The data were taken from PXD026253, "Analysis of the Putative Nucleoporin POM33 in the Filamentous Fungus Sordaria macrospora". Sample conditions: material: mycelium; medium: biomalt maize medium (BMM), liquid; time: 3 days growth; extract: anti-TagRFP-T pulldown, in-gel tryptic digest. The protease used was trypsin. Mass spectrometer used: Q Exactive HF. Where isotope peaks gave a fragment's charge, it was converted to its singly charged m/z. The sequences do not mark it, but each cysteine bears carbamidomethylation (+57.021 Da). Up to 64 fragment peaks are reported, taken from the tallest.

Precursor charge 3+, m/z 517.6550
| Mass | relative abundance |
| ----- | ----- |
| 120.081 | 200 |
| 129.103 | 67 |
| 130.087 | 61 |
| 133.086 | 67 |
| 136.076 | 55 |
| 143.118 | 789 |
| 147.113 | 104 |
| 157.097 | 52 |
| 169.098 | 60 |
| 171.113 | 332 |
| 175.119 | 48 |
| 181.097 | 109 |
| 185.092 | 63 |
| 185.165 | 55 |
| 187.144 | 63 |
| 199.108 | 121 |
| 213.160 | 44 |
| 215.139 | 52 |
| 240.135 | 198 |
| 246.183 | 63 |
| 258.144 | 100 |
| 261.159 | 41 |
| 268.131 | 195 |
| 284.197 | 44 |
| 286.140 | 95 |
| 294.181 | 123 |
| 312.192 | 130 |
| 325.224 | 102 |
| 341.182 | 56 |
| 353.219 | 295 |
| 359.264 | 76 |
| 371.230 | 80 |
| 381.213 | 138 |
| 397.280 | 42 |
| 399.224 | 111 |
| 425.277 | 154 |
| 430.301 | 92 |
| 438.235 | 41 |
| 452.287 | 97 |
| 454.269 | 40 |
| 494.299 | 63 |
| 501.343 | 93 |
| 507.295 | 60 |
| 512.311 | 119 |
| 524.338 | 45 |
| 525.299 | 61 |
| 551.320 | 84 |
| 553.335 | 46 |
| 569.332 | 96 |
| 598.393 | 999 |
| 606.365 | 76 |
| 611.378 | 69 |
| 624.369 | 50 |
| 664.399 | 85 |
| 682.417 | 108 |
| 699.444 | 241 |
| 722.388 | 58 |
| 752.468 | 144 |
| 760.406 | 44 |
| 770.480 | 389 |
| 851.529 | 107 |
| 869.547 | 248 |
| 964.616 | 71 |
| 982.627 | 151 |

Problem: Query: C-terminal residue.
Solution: Lysine [K].

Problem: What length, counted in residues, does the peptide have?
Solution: 16 residues long.

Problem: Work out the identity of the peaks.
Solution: 147.113 [y1]; 246.183 [y2]; 359.264 [y3]; 430.301 [y4]; 501.343 [y5]; 598.393 [y6]; 699.444 [y7]; 770.480 [y8]; 869.547 [y9]; 982.627 [y10]; 171.113 [b2]; 258.144 [b3]; 569.332 [b6]; 682.417 [b7]; 129.103 [y1-H2O]; 130.087 [y1-NH3]; 752.468 [y8-H2O]; 851.529 [y9-H2O]; 964.616 [y10-H2O]; 240.135 [b3-H2O]; 438.235 [b5-H2O]; 551.320 [b6-H2O]; 664.399 [b7-H2O]; 143.118 [a2]; 157.097 [int. SP-CO]; 169.098 [int. PA]; 181.097 [int. PT-H2O]; 185.092 [int. SP]; 185.165 [int. LV-CO]; 187.144 [int. TI-CO]; 199.108 [int. PT]; 213.160 [int. LV]; 215.139 [int. TI]; 268.131 [int. SPT-H2O]; 284.197 [int. LVA]; 286.140 [int. SPT]; 294.181 [int. PTI-H2O]; 312.192 [int. PTI]; 341.182 [int. ATPA]; 353.219 [int. PAAL]; 397.280 [int. ILVA]; 399.224 [int. ISPT]; 425.277 [int. PTIL]; 452.287 [int. PAALV]

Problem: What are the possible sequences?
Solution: GISPTILVATPAALVK (99%)